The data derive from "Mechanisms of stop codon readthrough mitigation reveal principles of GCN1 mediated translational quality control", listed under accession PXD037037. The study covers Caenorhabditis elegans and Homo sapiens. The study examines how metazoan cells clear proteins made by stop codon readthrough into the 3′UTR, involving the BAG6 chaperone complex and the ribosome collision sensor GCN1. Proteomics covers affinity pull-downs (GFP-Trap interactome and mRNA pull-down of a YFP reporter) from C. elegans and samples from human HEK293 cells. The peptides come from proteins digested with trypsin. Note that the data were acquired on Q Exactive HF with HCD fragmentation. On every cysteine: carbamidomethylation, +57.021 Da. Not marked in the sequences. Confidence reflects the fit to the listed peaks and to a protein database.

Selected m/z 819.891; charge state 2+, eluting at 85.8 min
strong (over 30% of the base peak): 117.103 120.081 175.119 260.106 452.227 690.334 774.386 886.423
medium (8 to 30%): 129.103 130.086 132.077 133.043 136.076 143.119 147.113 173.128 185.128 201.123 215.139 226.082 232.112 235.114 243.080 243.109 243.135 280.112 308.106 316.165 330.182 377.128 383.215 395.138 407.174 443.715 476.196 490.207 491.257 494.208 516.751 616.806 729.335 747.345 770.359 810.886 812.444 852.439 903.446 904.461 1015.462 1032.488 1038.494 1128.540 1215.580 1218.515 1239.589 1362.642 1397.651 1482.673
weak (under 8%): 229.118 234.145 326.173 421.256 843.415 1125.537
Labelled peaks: 175.119 -> y1 +R; 491.257 -> y3 +CR; 903.446 -> y7; 452.227 -> y7^2; 1032.488 -> y8 +E; 516.751 -> y8^2; 616.806 -> y10^2 +SI; 690.334 -> y11^2 +F; 770.359 -> y12^2 +C; 260.106 -> b2 +VC; 407.174 -> b3 +F; 494.208 -> b4 +S; 886.423 -> y7-NH3; 443.715 -> y7-NH3^2; 1015.462 -> y8-NH3; 1128.540 -> y9-NH3; 1215.580 -> y10-NH3; 1362.642 -> y11-NH3; 476.196 -> b4-H2O; 232.112 -> a2; 810.886 -> precursor-H2O^2; 173.128 -> int SI-CO; 201.123 -> int SI; 215.139 -> int IE-CO; 243.135 -> int IE; 280.112 -> int CF-CO; 308.106 -> int CF; 326.173 -> int EPV; 377.128 -> int CFS-H2O; 395.138 -> int CFS; 729.335 -> int PVSECR; 120.081 -> imm. F; 133.043 -> imm. C(cam)
Proposed sequence: VCFSIEPVSECRR, 99%
PTMs: only the fixed ones | Formula: C68H111N21O22S2 | Matched intensity: 67% | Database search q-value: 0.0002